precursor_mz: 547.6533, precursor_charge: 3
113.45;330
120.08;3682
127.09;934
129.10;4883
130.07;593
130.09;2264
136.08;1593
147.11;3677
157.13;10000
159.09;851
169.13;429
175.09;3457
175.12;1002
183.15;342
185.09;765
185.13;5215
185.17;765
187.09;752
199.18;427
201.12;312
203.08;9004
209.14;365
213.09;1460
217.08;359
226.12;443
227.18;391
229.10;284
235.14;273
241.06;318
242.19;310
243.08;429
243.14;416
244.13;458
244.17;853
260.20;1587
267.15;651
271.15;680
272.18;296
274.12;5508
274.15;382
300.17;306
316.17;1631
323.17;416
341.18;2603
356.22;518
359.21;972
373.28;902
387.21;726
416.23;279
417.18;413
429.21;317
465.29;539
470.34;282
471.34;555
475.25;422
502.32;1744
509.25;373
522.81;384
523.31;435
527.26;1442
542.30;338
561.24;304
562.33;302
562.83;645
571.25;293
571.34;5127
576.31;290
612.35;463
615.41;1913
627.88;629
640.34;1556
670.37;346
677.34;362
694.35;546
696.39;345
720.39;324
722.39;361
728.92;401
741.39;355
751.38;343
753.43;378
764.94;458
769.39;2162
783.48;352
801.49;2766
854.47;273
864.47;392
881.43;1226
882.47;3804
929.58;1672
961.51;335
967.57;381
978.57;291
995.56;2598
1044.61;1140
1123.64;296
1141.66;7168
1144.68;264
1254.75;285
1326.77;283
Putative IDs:
  LAMAIPDKWIELLK: 99%
Bonds covered: 12 of 13
Precursor neutral mass: 1639.938 Da
Residues the ladder does not order: L1-A2
Peaks accounted for: {"y1-H2O": 129.10, "y1-NH3": 130.09, "y1": 147.11, "a2": 157.13, "imm(W)": 159.09, "internal AM-CO": 175.09, "internal PD-CO": 185.09, "b2": 185.13, "internal LL-CO": 199.18, "internal AM": 203.08, "internal PD": 213.09, "internal LL": 227.18, "y2-H2O": 242.19, "internal IE": 243.14, "internal DK": 244.13, "y2": 260.20, "internal WI-CO": 272.18, "internal AMA": 274.12, "internal WI": 300.17, "b3": 316.17, "internal PDK": 341.18, "internal IEL": 356.22, "a4": 359.21, "y3": 373.28, "b4": 387.21, "internal WIE": 429.21, "y7++": 465.29, "y4": 502.32, "y8++": 522.81, "y8++ isotope": 523.31, "internal PDKW": 527.26, "internal WIEL": 542.30, "y9-H2O++": 562.33, "y9++": 571.34, "y5": 615.41, "y10++": 627.88, "internal PDKWI": 640.34, "y12++": 728.92, "internal PDKWIE": 769.39, "y6-H2O": 783.48, "y6": 801.49, "y7": 929.58, "y8": 1044.61, "y9": 1141.66, "y10": 1254.75}

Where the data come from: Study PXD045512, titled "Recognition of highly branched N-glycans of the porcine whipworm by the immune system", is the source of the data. The sample material stems from Trichuris suis. Protein cleavage by trypsin. The instrument used was Q Exactive.